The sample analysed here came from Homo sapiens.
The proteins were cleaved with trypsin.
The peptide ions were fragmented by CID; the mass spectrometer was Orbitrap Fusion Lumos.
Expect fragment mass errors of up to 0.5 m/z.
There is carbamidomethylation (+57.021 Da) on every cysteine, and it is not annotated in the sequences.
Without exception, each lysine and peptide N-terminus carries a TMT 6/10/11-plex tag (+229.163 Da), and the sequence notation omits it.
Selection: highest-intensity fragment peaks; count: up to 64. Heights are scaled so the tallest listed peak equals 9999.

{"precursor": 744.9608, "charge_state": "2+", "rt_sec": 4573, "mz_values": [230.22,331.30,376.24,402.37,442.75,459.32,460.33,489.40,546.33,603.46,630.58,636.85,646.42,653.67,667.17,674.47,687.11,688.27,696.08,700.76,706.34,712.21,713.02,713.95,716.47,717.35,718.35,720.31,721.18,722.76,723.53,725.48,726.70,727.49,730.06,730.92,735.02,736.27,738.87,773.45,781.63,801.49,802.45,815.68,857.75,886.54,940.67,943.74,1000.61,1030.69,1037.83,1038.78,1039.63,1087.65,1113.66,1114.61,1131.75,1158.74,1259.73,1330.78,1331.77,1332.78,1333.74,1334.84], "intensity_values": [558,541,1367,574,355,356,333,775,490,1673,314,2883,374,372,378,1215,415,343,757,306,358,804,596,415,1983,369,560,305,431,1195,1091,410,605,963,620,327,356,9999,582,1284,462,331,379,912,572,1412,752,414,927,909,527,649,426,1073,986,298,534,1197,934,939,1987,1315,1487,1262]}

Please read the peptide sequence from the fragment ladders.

The precursor's neutral mass is 1487.907 Da, given m/z 744.9608 and charge 2+.

y series from the C-terminal end, starting value H2O + H+ (19.018):
y1 376.24: +357.22 = K(+229.16)
y2 489.40: +113.16 = L/I
y3 603.46: +114.06 = N
y4 716.47: +113.01 = L/I
y5 815.68: +99.21 = V
y6 943.74: +128.06 = Q
y7 1030.69: +86.95 = S
y8 1087.65: +56.96 = G
y9 1158.74: +71.09 = A
From the final y ion to the full peptide (MH+): 330.17 = T with the terminal +229.16

b ions, from the N-terminus, starting at a proton (1.007):
b1 331.30: +330.29 = T with the terminal +229.16
b2 402.37: +71.07 = A
b3 459.32: +56.95 = G
b4 546.33: +87.01 = S
b5 674.47: +128.14 = Q
b6 773.45: +98.98 = V
b7 886.54: +113.09 = L/I
b8 1000.61: +114.07 = N
b9 1113.66: +113.05 = L/I
Step from the final b ion to the whole peptide (MH+ - H2O): 357.24 = K(+229.16)

The match is TAGSQVINLK (calculated mass 1487.908 Da). The mass differences alone cannot distinguish L from I.

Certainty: 0.99
Peak identities: b1 = 331.30; y1 = 376.24; b2 = 402.37; b3 = 459.32; y2 = 489.40; b4 = 546.33; y3 = 603.46; a5 = 646.42; b5 = 674.47; y4 = 716.47; y4 iso1 = 717.35; parent-H2O++ = 736.27; b6 = 773.45; y5 = 815.68; b7 = 886.54; y6 = 943.74; b8 = 1000.61; y7 = 1030.69; y8 = 1087.65; b9 = 1113.66; b9 iso1 = 1114.61; y9 = 1158.74